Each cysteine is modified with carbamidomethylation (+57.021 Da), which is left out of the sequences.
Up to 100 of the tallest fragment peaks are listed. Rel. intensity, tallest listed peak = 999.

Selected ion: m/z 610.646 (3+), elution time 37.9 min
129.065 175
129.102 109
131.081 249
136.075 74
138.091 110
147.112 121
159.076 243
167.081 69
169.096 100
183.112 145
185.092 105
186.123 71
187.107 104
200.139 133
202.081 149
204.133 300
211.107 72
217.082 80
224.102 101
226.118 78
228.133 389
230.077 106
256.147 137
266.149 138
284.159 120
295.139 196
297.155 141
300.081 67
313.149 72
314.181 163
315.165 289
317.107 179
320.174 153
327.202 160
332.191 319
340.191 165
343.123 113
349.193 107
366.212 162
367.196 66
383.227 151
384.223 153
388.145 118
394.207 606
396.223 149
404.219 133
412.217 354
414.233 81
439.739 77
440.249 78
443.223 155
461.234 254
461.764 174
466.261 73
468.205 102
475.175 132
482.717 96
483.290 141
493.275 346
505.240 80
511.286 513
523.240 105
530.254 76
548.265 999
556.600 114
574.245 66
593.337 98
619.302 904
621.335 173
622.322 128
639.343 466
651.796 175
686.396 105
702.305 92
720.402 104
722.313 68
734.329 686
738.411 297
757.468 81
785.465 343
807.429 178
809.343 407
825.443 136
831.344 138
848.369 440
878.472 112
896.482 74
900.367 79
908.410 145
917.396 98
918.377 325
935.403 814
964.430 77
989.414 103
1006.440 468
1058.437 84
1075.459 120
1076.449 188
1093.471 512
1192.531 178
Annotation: 722.313 -> y6 | 809.343 -> y7 +S | 908.410 -> y8 +V | 523.240 -> y9^2+ +H | 686.396 -> b6 | 785.465 -> b7 +V | 461.764 -> b8^2+ +H | 757.468 -> a7
Proposed peptides:
#1 SRPVVFVHVSGPM(+31.99)ETR: 0.40
Neutral mass: 1828.916 Da

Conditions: In terms of species, the sample is from Nitrososphaera viennensis EN76. Experimental condition: strain: EN76; material: membrane protein complex (ammonia monooxygenase band); treatment: DSSO cross-linking; medium: freshwater medium with ammonium chloride and pyruvate, continuous culture; extract: DDM membrane extract, BN-PAGE band 7. Enzymatic digestion was performed using trypsin. For these measurements the instrument was Q Exactive HF and fragmentation was done by HCD.